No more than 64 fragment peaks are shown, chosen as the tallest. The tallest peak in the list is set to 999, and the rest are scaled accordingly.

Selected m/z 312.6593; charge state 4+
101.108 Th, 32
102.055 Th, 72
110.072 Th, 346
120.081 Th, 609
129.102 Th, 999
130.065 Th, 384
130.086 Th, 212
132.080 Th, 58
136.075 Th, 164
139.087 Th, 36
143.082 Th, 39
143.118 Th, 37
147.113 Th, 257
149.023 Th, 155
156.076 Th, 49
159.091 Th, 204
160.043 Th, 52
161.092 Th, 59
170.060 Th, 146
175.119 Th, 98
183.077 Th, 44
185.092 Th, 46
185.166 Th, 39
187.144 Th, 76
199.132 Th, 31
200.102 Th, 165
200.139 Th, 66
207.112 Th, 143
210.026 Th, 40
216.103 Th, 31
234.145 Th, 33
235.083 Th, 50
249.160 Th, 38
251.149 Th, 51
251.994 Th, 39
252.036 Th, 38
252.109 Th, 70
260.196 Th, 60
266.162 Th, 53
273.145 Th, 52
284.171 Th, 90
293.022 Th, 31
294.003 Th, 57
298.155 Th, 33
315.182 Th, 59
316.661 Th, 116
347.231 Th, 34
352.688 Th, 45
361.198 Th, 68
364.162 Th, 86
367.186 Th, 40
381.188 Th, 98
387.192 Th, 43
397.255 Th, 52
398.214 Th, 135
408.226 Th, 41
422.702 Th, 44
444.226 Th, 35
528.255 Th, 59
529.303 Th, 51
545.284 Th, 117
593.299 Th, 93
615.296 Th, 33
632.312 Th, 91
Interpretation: AKWETSFNHK [99%]
PTMs: none
Chemical formula: C57H82N16O16
Theoretical neutral mass: 1246.6095 Da
Mass error: -1.1 ppm
Bonds covered: 7 of 9
Source protein: Plasma serine protease inhibitor (SERPINA5, P05154)
Order taken from the database: A1-K2, W3-E4
Annotated peaks: {"101.108": "imm. K", "102.055": "imm. E", "110.072": "imm. H", "120.081": "imm. F", "129.102": "y1-H2O", "130.086": "y1-NH3", "147.113": "y1", "159.091": "imm. W", "200.139": "b2", "266.162": "y2-H2O", "273.145": "y4 2+", "284.171": "y2", "316.661": "y5 2+", "367.186": "y6 2+", "381.188": "y3-NH3", "398.214": "y3", "422.702": "y7-H2O 2+", "444.226": "int. KWE", "528.255": "y4-NH3", "545.284": "y4", "632.312": "y5"}

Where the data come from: The specimen is from Homo sapiens. Proteins were digested with trypsin. MS2 fragmentation method: HCD.